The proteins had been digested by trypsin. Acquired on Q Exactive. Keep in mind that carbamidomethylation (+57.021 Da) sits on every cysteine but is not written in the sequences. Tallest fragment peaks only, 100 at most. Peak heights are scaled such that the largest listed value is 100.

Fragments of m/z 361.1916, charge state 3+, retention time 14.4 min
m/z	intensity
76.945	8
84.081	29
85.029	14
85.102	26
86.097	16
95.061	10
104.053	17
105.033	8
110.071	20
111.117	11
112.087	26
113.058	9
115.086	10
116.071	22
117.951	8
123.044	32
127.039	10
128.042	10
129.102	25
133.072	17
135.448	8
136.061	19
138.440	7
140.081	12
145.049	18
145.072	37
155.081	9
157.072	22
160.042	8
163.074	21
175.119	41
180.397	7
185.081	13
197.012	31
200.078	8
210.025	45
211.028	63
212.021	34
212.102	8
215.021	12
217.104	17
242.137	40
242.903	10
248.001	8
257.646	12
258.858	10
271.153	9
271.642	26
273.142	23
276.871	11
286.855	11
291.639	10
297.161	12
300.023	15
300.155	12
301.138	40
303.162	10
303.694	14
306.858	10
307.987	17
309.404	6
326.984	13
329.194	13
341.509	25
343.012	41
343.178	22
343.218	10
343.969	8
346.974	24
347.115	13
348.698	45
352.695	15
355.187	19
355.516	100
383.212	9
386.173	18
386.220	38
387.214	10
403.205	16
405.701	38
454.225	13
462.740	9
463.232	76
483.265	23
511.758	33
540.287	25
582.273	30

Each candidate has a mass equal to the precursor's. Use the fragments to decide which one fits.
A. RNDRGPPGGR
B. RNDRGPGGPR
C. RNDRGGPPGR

B - RNDRGPGGPR.

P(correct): 99%
Annotation: immonium R-NH3 112.087; y1 175.119; b3-NH3++ 185.081; int. GPG 212.102; y5++ 242.137; b2 271.153; b4++ 271.642; b5-NH3++ 291.639; b5++ 300.155; y3 329.194; y7++ 348.698; prec-H2O+++ 355.187; prec-NH3+++ 355.516; b3 386.173; y4 386.220; b8++ 405.701; b9++ 454.225; y9++ 463.232; y5 483.265; y6 540.287; b5-NH3 582.273